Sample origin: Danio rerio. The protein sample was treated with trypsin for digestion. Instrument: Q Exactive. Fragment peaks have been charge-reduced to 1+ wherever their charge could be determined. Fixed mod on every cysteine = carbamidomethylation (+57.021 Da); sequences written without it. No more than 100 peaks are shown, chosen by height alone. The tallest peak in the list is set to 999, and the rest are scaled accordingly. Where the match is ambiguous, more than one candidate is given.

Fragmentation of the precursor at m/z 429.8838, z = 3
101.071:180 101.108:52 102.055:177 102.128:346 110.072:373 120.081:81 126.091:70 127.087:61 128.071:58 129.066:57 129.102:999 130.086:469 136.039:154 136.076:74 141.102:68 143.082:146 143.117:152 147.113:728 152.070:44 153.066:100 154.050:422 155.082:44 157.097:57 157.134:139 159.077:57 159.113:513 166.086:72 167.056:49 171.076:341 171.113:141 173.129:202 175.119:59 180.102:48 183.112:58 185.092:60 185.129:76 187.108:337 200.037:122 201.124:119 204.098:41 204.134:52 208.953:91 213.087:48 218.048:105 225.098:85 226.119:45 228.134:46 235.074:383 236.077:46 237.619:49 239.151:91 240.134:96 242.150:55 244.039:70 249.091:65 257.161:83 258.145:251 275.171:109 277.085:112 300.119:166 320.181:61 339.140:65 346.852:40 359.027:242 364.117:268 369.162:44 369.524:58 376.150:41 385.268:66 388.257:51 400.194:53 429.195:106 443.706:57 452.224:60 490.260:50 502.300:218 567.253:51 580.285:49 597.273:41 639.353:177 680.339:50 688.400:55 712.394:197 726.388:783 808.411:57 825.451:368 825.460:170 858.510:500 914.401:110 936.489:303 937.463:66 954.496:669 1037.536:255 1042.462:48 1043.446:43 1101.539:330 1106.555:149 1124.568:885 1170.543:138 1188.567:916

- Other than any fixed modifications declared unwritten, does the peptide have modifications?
  Yes. Reportable: oxidation on M3.

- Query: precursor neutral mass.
  1286.630 Da, i.e. (m/z − 1.00728) × 3.

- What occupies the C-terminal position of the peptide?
  K (lysine).

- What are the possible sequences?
  1. VSM(ox)EVSHNLQK 0.99

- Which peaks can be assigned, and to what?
  101.071 Imm-Q
101.108 Imm-K
102.055 Imm-E
110.072 Imm-H
129.102 y1-H2O
130.086 y1-NH3
147.113 y1
159.113 a2
187.108 b2
257.161 y2-H2O
258.145 y2-NH3
275.171 y2
320.181 y5++
339.140 SHN internal
364.117 SM(ox)E internal
388.257 y3
452.224 SHNL internal
502.300 y4
639.353 y5
726.388 y6
825.460 y7
936.489 y8-H2O
937.463 y8-NH3
954.496 y8
1037.536 y9-CH4SO
1101.539 y9
1124.568 y10-CH4SO
1170.543 y10-H2O
1188.567 y10

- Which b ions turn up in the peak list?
  b2.

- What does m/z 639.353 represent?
  The peak at m/z 639.353 belongs to y5, i.e. the last 5 residues (HNLQK), charge 1+.

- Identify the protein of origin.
  Serpin H1 (serpinh1a, A8WFU6), residues 294 to 304.

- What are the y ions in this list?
  y1, y2, y3, y4, y5, y6, y7, y8, y9 and y10.